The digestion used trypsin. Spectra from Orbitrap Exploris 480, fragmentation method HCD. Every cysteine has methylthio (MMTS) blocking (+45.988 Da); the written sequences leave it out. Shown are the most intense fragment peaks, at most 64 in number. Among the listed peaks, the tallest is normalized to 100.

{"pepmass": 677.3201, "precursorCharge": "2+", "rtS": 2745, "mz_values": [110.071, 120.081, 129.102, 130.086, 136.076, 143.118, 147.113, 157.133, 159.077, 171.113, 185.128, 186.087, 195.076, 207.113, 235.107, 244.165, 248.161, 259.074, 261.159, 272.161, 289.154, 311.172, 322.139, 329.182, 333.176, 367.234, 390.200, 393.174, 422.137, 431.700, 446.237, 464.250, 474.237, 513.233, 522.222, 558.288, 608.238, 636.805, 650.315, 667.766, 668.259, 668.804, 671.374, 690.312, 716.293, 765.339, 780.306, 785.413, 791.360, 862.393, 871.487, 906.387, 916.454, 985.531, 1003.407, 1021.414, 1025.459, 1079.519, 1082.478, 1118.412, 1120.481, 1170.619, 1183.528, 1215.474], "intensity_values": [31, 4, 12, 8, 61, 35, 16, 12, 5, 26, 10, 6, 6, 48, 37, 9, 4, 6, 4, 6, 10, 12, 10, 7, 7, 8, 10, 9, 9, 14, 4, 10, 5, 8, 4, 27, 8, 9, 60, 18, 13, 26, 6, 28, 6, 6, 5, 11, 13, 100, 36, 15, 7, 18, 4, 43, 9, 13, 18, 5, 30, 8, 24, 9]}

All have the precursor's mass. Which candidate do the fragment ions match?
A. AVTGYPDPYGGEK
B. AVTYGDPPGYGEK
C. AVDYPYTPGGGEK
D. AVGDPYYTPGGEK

Answer: A (AVTGYPDPYGGEK). A count of matched b and y ions gives 14 for A, 9 for B, 5 for C and 5 for D.

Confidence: near certain, 99%
Ions assigned: y8 862.393, immonium Y 136.076, y6 650.315, a2 143.118, b2 171.113, p-NH3(2+) 668.804, y11 1183.528, y10 1082.478, y1 147.113, y8(2+) 431.700, y1-H2O 129.102, b4-H2O 311.172, TGY internal 322.139, y4 390.200, y9 1025.459, a3 244.165, y9(2+) 513.233, y1-NH3 130.086, b4 329.182, y3 333.176, y7 765.339, b3 272.161, TG internal 159.077, b5-H2O 474.237
Apparently also in the isolation window: AYVDDTPADEMK [z=2] - b2 235.107, y4 522.222, y6 690.312, y7 791.360, y8 906.387, y9 1021.414, y10 1120.481